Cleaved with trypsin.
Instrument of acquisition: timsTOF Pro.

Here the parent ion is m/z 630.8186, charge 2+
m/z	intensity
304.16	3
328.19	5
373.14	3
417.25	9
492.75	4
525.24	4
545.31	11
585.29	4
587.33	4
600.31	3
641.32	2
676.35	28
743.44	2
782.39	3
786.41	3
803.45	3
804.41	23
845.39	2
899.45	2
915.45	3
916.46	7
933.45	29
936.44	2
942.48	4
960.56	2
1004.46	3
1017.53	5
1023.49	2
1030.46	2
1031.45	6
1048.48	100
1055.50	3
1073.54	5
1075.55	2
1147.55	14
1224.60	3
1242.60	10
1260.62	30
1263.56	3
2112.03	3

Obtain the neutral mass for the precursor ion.
The calculation (m/z − 1.00728) × 2 returns 1259.623 Da.

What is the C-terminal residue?
The residue is arginine (R).

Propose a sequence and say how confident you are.
IVDEQMQLER (very strong)

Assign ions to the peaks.
304.16 [y(2)] | 328.19 [b(3)] | 373.14 [int(DEQ)] | 417.25 [y(3)] | 545.31 [y(4)] | 585.29 [b(5)] | 676.35 [y(5)] | 786.41 [y(6)-H2O] | 804.41 [y(6)] | 915.45 [y(7)-H2O] | 933.45 [y(7)] | 1030.46 [y(8)-H2O] | 1031.45 [y(8)-NH3] | 1048.48 [y(8)] | 1147.55 [y(9)]